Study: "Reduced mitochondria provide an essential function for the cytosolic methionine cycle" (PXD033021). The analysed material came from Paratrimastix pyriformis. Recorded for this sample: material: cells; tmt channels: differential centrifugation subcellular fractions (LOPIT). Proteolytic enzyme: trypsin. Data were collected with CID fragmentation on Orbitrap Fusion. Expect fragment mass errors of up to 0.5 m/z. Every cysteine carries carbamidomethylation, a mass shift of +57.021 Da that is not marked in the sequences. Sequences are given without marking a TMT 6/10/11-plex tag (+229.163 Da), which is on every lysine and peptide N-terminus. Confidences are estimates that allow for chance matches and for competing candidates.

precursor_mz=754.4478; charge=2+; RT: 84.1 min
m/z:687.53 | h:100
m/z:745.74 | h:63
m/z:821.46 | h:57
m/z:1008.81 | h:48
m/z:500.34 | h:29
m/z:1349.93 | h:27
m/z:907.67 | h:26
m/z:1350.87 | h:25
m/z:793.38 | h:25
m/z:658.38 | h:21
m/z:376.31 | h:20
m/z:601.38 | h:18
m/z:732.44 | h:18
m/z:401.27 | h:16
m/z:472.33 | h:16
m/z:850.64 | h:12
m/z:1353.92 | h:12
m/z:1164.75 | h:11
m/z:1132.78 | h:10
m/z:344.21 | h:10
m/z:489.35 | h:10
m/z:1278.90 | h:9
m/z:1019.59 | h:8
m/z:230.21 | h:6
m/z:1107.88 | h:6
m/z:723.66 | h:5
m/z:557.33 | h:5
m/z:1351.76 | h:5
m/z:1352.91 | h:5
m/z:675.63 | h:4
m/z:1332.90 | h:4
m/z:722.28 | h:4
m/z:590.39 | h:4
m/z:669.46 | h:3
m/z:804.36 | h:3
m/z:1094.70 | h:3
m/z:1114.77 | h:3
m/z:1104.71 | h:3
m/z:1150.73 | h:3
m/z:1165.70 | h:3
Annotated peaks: 344.21 [b1], 376.31 [y1], 401.27 [b2], 472.33 [a3], 489.35 [y2], 500.34 [b3], 590.39 [y3], 601.38 [b4], 658.38 [b5], 669.46 [y4-H2O], 687.53 [y4], 745.74 [p-H2O++], 804.36 [b6-NH3], 821.46 [b6], 850.64 [y5], 907.67 [y6], 1008.81 [y7], 1019.59 [b8], 1104.71 [a9], 1107.88 [y8], 1114.77 [b9-H2O], 1132.78 [b9], 1164.75 [y9], 1165.70 [y9 M+1]
ID: NGVTGYPTLK, 99%
PTMs: only the fixed ones; Error: -0.1 ppm; Bonds covered: 9 of 9; Protein: protein disulfide-isomerase (PAPYR_5846, A0ABQ8UI21); Organism: Paratrimastix pyriformis; Observed mass: 1506.881 Da; Stretches of unproven order: none